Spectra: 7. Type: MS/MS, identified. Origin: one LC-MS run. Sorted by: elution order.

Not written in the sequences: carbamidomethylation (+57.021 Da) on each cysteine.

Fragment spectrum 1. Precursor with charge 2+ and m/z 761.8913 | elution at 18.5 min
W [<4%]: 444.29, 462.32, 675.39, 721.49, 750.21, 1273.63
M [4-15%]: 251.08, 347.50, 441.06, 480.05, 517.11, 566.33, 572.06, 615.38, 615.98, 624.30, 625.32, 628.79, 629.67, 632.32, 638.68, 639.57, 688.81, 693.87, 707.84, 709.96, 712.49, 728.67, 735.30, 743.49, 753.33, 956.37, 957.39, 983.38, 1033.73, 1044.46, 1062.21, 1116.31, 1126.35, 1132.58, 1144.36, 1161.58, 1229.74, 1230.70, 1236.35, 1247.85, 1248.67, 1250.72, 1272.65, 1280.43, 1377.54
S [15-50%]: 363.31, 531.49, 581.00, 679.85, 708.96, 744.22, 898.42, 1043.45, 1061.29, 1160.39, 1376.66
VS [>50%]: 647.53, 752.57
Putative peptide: LHNDRVYYVSEK, confident
Mods: none
Elemental formula: C68H103N19O21
Bond coverage: 7 of 11
Organism: Homo sapiens
Peak annotations:
363.31	y3 +SEK
625.32	y5 +YV
1272.65	y10
251.08	b2 +LH
480.05	b4 +ND
735.30	b6 +RV
898.42	b7 +Y
1061.29	b8 +Y
531.49	b8^2+
1160.39	b9 +V
581.00	b9^2+
1376.66	b11 +SE
688.81	b11^2+
1229.74	b10-H2O
1132.58	a9
1043.45	y8 or b8-H2O
752.57	p-H2O^2+
1062.21	b8 isotope
1161.58	b9 isotope
1230.70	b10-H2O isotope
1273.63	y10 isotope
1377.54	b11 isotope

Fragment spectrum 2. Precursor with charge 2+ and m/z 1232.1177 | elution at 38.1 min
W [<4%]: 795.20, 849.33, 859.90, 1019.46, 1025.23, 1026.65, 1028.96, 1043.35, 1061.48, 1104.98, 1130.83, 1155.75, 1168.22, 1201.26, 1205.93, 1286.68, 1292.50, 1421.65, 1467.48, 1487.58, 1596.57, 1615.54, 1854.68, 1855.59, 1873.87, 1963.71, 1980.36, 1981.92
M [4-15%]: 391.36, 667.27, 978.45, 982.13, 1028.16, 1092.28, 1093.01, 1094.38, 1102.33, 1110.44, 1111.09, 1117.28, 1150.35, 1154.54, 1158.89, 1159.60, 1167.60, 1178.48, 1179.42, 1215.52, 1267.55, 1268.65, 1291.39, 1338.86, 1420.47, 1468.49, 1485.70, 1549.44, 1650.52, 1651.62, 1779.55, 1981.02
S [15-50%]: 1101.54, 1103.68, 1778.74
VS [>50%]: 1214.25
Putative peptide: EKPKSDKTEEIAEEEETVFPK, confident
Mods: none
Elemental formula: C107H171N25O41
Bond coverage: 11 of 20
Organism: Homo sapiens
Peak annotations:
849.33	y7
978.45	y8 +E
1178.48	y10 +AE
1291.39	y11 +I
1420.47	y12 +E
1549.44	y13 +E
1650.52	y14 +T
1778.74	y15 +K
1103.68	y19^2+
1167.60	y20^2+ +K
1043.35	b9
1485.70	b13
1110.44	b19^2+
1963.71	y17-NH3
667.27	b6-H2O
795.20	b7-H2O
1025.23	b9-H2O
1154.54	b10-H2O
1267.55	b11-H2O
1467.48	b13-H2O
1468.49	b13-NH3
1596.57	b14-H2O
1854.68	b16-H2O
1101.54	b19-H2O^2+
1179.42	y10 isotope
1268.65	b11-H2O isotope
1292.50	y11 isotope
1421.65	y12 isotope
1651.62	y14 isotope
1779.55	y15 isotope

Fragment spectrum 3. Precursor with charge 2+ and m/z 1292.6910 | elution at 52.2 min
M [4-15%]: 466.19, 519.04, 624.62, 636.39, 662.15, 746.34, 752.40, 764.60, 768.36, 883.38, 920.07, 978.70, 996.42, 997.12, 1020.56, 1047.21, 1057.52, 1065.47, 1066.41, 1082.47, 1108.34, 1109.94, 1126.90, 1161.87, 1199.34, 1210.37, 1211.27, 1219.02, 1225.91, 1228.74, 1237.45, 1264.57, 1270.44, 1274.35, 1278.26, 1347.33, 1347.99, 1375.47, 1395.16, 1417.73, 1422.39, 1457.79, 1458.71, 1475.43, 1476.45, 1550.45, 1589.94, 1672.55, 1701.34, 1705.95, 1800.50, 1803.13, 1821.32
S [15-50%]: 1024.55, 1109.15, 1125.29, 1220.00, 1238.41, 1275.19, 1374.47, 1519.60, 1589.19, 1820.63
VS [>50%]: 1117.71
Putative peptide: GLQKEEVVLLTHGDSVDKVADGFK, confident
Mods: none
Elemental formula: C114H186N30O38
Bond coverage: 13 of 23
Organism: Homo sapiens
Peak annotations:
466.19	y4
636.39	y6 +VA
1065.47	y10
1237.45	y12 +GD
1374.47	y13 +H
1475.43	y14 +T
883.38	b8
996.42	b9 +L
1519.60	b14
1705.95	b16 +SV
1820.63	b17 +D
1024.55	b19^2+ +KV
1117.71	b21^2+ +AD
1220.00	b23^2+ +GF
519.04	y5-H2O
746.34	y7-H2O
1375.47	y13 isotope
1476.45	y14 isotope

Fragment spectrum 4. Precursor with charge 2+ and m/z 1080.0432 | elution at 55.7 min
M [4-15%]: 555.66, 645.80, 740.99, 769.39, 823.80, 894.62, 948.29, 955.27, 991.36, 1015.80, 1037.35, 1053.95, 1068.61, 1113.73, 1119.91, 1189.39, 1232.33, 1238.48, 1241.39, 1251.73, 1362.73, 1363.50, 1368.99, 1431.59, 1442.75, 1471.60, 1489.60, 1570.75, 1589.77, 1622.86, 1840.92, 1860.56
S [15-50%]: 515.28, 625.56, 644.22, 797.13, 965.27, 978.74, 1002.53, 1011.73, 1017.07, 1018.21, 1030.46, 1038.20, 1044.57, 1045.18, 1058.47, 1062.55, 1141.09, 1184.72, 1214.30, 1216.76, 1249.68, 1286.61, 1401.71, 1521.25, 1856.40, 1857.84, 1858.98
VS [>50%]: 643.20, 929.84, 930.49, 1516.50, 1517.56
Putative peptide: HYPVNSVIFCALDPQDRK, fairly confident
Mods: only the fixed ones
Elemental formula: C96H147N27O28S
Bond coverage: 6 of 17
Organism: Homo sapiens
Peak annotations:
643.20	y5
1249.68	y10
625.56	y10^2+
1362.73	y11 +I
929.84	y16^2+
1011.73	y17^2+ +Y
1401.71	b12
1516.50	b13 +D
823.80	y14-NH3^2+
1840.92	y16-H2O
769.39	a7
644.22	y5 isotope
1517.56	b13 isotope

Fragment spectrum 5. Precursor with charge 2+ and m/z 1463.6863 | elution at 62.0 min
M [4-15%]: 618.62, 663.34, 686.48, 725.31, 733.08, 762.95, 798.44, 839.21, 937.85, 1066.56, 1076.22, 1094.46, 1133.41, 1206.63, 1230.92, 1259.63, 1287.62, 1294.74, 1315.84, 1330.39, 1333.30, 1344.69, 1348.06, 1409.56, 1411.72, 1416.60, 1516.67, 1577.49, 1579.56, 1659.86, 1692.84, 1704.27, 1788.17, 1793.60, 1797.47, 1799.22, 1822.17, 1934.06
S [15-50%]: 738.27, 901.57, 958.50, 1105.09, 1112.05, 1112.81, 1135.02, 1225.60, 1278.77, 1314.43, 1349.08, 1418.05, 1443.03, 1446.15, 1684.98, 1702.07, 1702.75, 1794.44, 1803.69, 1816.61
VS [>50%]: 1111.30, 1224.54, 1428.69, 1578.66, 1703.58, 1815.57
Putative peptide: THDLTLASHEENPAWLPLYGSVCCR, confident
Mods: only the fixed ones
Elemental formula: C127H192N36O40S2
Bond coverage: 10 of 24
Organism: Homo sapiens
Peak annotations:
738.27	y6
901.57	y7 +Y
1111.30	y9 +PL
1224.54	y10 +L
1578.66	y13 +PAW
1692.84	y14 +N
1230.92	y21^2+
1344.69	y23^2+ +DL
839.21	b8
1516.67	b14
1702.75	b15 +W
1815.57	b16 +L
1094.46	y9-NH3
663.34	b6-H2O
958.50	b9-H2O
1428.69	b13-NH3
1225.60	y10 isotope
1579.56	y13 isotope
1816.61	b16 isotope

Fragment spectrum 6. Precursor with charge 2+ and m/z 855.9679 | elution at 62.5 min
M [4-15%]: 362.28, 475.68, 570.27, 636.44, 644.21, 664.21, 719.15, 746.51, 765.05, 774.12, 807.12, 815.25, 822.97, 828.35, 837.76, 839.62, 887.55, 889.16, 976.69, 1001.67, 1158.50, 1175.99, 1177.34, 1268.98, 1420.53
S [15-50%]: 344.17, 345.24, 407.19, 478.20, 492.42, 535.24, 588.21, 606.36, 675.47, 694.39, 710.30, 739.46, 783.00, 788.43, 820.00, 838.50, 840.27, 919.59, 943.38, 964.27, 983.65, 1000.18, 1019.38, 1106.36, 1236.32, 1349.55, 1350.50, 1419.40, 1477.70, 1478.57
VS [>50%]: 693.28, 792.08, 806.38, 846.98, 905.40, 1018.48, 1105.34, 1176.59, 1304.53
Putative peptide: KYDKAWLLSMIQSK, confident
Mods: none
Elemental formula: C79H127N19O21S
Bond coverage: 9 of 13
Organism: Homo sapiens
Peak annotations:
362.28	y3 +QSK
693.28	y6 +SMI
806.38	y7 +L
919.59	y8 +L
1105.34	y9 +W
1176.59	y10 +A
1304.53	y11 +K
710.30	y12^2+ +D
407.19	b3 +KYD
535.24	b4 +K
905.40	b7 +AWL
1018.48	b8 +L
1349.55	b11 +SMI
1477.70	b12 +Q
739.46	b12^2+
344.17	y3-H2O
788.43	y7-H2O
1158.50	y10-H2O
588.21	b5-H2O or y5-H2O
606.36	y5 or b5
675.47	b11^2+ or y6-H2O
783.00	b13^2+ or y13-H2O^2+
792.08	y13^2+ or b6
846.98	p-H2O^2+
694.39	y6 isotope
1019.38	b8 isotope
1106.36	y9 isotope
1350.50	b11 isotope
1478.57	b12 isotope

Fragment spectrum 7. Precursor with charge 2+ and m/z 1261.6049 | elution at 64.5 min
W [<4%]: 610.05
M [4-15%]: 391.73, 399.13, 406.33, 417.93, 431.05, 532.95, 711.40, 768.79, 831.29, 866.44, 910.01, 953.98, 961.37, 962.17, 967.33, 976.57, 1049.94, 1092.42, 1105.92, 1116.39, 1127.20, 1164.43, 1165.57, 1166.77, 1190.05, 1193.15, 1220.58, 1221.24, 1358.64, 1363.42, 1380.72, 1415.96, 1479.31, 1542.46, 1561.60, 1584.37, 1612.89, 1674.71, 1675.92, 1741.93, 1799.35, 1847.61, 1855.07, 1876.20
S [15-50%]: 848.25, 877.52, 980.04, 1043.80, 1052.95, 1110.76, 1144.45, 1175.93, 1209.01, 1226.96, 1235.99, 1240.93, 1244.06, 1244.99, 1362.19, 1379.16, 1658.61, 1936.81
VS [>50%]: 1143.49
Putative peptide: HGGYKFSAPVVPSSFNFGGPAPGMN, fairly confident
Mods: none
Elemental formula: C116H164N30O32S
Bond coverage: 7 of 24
Organism: Homo sapiens
Peak annotations:
961.37	y10
1674.71	y17
1164.43	y23^2+
1193.15	y24^2+ +G
848.25	b8
1143.49	b11 +PVV
1561.60	b15
1936.81	b19
1052.95	b21^2+ +PA
831.29	b8-NH3
1658.61	b16-NH3
1144.45	b11 isotope

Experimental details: The biological source of the sample is Homo sapiens. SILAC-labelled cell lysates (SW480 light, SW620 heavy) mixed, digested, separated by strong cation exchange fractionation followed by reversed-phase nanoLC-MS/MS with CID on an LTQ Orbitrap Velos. Sample details: material: cultured cells; health: colorectal cancer; mixed cell lines: SW480 (non-metastatic) and SW620 (metastatic). Digestion protease: trypsin. Note that the instrument was LTQ Orbitrap Velos. MS2 resolution: low (0.5 m/z tolerance).